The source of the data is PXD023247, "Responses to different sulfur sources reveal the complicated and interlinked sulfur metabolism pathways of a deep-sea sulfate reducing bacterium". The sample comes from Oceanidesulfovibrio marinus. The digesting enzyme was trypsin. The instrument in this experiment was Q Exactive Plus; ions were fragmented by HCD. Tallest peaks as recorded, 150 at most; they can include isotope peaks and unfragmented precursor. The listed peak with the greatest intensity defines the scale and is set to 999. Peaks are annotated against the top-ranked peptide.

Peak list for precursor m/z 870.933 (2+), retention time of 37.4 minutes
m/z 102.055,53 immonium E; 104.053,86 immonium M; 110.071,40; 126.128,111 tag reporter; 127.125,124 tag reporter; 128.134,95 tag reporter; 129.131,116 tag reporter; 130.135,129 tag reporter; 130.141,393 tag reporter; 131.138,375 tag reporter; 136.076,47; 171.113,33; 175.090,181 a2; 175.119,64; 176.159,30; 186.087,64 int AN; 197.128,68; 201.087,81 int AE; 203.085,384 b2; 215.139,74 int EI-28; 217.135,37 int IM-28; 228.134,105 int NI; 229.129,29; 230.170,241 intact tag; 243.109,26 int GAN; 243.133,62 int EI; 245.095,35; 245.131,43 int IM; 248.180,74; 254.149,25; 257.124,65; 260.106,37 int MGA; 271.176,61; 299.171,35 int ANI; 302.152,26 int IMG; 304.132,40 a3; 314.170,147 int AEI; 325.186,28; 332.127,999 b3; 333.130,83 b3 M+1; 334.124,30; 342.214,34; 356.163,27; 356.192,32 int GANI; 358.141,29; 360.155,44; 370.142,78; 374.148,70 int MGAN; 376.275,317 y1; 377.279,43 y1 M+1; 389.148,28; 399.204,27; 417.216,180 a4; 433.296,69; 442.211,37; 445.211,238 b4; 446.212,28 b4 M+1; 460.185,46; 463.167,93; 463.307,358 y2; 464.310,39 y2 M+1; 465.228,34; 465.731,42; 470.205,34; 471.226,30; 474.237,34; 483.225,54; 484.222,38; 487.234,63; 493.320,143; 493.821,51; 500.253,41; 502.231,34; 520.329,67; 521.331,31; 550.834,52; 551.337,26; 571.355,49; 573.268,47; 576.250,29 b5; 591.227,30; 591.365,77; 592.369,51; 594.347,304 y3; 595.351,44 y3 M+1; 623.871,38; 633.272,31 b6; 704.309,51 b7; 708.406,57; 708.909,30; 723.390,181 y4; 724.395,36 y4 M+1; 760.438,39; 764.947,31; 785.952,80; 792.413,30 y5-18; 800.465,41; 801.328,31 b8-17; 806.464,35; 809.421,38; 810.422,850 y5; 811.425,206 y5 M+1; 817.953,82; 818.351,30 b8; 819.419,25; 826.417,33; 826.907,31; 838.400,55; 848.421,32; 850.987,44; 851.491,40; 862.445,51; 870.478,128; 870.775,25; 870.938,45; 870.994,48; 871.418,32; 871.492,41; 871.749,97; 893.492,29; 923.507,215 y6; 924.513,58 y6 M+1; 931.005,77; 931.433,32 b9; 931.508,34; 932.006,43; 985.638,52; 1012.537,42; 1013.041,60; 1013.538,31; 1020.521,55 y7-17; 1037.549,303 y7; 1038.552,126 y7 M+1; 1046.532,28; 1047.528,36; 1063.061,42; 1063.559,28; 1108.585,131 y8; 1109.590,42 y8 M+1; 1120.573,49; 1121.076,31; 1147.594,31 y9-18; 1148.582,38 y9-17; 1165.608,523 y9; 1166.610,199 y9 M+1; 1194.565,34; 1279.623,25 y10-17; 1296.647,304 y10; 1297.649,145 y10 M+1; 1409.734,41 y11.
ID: MAEIMGANISEMSK(+229.16)
ID confidence: 0.99
Theoretical neutral mass: 1739.8459 Da
Matched intensity: 71%
Cleavages seen: 12 of 13
From protein: Iron-containing alcohol dehydrogenase (DQK91_21595, A0A6P1Z9T4)
Species: Oceanidesulfovibrio marinus
Order not shown by the fragments: M1-A2